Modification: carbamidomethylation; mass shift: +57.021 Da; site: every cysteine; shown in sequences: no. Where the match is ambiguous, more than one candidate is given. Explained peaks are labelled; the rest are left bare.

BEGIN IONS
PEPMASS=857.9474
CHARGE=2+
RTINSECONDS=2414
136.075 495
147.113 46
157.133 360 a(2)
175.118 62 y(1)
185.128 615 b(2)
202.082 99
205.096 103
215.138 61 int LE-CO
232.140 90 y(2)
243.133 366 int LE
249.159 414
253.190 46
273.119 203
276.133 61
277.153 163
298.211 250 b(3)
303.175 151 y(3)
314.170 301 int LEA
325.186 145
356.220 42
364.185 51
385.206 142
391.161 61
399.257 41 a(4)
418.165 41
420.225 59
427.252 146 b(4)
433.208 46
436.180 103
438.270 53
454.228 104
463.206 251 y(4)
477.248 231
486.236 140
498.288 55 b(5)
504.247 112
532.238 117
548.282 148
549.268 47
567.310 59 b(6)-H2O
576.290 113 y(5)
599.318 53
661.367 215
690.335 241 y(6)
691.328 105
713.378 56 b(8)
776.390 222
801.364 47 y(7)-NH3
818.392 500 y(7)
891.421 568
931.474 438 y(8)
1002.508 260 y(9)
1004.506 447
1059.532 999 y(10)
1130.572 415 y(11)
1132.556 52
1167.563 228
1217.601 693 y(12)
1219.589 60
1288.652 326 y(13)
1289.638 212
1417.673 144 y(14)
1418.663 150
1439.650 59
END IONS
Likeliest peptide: AILEASAGAIQNLCAGR 0.99
Modified residues: only the fixed ones; Formula: C71H123N23O24S; Calculated mass: 1713.8832 Da; Precursor mass error: -1.7 ppm; Residues whose order the peaks leave open: A1-I2

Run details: Species: Homo sapiens. The sample: run type: fraction series; strain: HCCLM3; material: cells; health: hepatocellular carcinoma; method: Q Exactive, data-dependent LC-MS/MS. These are HCD spectra.